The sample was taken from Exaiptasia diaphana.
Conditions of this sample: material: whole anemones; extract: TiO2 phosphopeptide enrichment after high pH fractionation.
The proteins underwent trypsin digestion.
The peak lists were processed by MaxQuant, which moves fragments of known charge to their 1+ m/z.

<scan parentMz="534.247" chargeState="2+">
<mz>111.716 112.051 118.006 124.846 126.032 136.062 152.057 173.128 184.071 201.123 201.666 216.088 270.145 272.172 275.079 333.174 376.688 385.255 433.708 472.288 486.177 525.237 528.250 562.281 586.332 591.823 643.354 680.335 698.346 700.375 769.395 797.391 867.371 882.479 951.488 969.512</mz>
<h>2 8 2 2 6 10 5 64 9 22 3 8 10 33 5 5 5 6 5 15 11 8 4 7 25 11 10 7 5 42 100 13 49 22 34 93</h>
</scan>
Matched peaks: 173.128 a2+ | 201.123 b2+ | 270.145 b3-H3PO4+ | 272.172 y2+ | 385.255 y3+ | 472.288 y4+ | 525.237 p-H2O++ | 586.332 y5+ | 643.354 y6+ | 698.346 b8-H3PO4+ | 700.375 y7+ | 769.395 y8-H3PO4+ | 867.371 y8+ | 882.479 y9-H3PO4+
Assignment: SLS(+79.97)GGNSLPR, probability 99%
Modified residues: phosphorylation on S3 | Molecular formula: C40H71N14O18P | Monoisotopic mass: 1066.4808 Da | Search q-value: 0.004 | Protein: EH domain-binding protein 1-like (A0A913YR04) | Protein positions: 208-217